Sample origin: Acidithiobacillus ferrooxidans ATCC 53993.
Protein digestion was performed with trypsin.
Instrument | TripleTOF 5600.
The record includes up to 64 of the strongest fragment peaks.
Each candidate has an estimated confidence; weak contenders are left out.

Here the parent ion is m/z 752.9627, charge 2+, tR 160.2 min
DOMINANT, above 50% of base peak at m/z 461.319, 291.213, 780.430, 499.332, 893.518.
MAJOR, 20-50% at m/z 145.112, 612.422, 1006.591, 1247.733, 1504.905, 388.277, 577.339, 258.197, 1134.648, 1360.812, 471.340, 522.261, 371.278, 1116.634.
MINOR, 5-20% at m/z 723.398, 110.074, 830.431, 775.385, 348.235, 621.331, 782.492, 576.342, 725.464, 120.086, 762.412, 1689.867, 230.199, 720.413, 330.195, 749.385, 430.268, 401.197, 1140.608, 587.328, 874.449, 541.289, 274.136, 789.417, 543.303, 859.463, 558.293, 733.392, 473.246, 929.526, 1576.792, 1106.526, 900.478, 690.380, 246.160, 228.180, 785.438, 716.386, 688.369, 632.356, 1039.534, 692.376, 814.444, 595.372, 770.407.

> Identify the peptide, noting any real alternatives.
(+144.10)-ILQLLGFDGLK(+144.10)
Confidence: very high

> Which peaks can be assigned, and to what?
a1	230.20
b1	258.20
y1	291.21
b2	371.28
y3	461.32
a3	471.34
b3	499.33
y4	576.34
b4	612.42
y5	723.40
y6-H2O	762.41
y6	780.43
y7	893.52
y8	1006.59
y9-H2O	1116.63
y9	1134.65
y10	1247.73

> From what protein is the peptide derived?
Large ribosomal subunit assembly factor BipA (typA, A0A2W1KPC9), residues 252 to 262; the same sequence is also encoded elsewhere (other genes: 1).